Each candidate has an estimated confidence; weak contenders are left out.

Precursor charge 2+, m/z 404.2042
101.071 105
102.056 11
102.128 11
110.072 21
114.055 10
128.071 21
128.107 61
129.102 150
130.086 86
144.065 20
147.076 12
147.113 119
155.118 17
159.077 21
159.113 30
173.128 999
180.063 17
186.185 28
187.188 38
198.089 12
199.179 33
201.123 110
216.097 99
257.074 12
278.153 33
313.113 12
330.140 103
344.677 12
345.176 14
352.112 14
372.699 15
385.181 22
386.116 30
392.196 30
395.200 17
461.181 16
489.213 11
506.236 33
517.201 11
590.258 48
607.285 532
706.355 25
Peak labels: 147.113 = y_1+ +K, 278.153 = y_2+ +M, 392.196 = y_3+ +N, 506.236 = y_4+ +N, 607.285 = y_5+ +T, 706.355 = y_6+ +V, 201.123 = b_2+ +TV, 129.102 = y_1-H2O+, 130.086 = y_1-NH3+, 489.213 = y_4-NH3+, 590.258 = y_5-NH3+, 344.677 = y_6-H2O++, 173.128 = a_2+, 395.200 = precursor-H2O++, 198.089 = internal TN-H2O, 216.097 = internal TN, 330.140 = internal TNN, 461.181 = internal TNNM
Best match: TVTNNMK
Reliability: 99%
Molecular formula: C32H58N10O12S
Calculated mass: 806.3956 Da
Share of listed intensity explained: 81%
Bonds covered: 6 of 6
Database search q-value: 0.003
Source protein: Tropomyosin alpha-1 chain (tpma, P13104)
Taxon: Danio rerio

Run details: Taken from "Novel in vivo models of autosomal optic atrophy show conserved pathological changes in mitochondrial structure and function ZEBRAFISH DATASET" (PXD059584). Origin (species): Danio rerio. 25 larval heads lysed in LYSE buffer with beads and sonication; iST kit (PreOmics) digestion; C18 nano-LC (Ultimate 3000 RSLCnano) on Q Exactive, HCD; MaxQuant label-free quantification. Proteins were cut into peptides with trypsin. Instrument = Q Exactive. Fragments with a clear isotope pattern were recalculated as singly charged ions.